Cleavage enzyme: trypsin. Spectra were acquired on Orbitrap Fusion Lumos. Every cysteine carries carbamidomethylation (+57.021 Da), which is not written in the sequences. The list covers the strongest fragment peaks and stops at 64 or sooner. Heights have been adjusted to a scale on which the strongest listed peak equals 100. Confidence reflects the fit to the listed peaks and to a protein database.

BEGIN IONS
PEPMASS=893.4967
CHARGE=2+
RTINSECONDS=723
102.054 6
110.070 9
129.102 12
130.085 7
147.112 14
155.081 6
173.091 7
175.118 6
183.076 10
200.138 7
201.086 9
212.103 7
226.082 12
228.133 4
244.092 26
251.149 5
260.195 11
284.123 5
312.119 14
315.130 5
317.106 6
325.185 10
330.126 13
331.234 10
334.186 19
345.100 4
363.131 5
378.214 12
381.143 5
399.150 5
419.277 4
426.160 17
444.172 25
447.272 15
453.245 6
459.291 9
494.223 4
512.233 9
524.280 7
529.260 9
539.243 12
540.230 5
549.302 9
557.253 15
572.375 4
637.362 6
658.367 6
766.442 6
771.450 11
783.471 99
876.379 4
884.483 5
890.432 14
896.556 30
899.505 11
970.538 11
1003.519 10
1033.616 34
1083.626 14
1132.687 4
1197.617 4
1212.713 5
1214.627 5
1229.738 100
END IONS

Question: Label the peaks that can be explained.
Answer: 102.054 [a1], 110.070 [Imm-H], 129.102 [y1-H2O], 130.085 [y1-NH3], 147.112 [y1], 173.091 [a2], 183.076 [b2-H2O], 200.138 [int. NI-CO], 201.086 [b2], 212.103 [int. PN], 226.082 [int. EN-H2O], 228.133 [int. NI], 244.092 [int. EN], 251.149 [int. HL], 260.195 [y2], 312.119 [b3-H2O], 315.130 [int. AEN], 325.185 [int. NIP], 330.126 [b3], 331.234 [y3], 334.186 [int. PVH], 426.160 [b4-H2O], 444.172 [b4], 447.272 [int. IPVH], 453.245 [int. PNIQ], 459.291 [y4], 524.280 [int. PNIQA], 529.260 [a5], 539.243 [b5-H2O], 540.230 [b5-NH3], 557.253 [b5], 572.375 [y5], 637.362 [int. PNIQAL], 658.367 [int. PVHLPN], 766.442 [y7-NH3], 783.471 [y7], 884.483 [parent-H2O²⁺], 890.432 [b8], 896.556 [y8], 1003.519 [b9], 1033.616 [y9], 1132.687 [y10], 1212.713 [y11-NH3], 1214.627 [b11], 1229.738 [y11]

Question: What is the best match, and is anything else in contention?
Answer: {"EAENIPVHLPNIQALK": "high, 99%"}

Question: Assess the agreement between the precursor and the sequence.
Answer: The m/z calculates to 893.4965, so the error is +0.2 ppm.

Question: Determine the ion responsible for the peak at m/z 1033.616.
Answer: The signal at m/z 1033.616 is annotated y9: the last 9 residues (HLPNIQALK), charge 1+.

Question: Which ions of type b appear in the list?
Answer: b2, b3, b4, b5, b8, b9 and b11.

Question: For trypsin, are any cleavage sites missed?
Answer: No, none.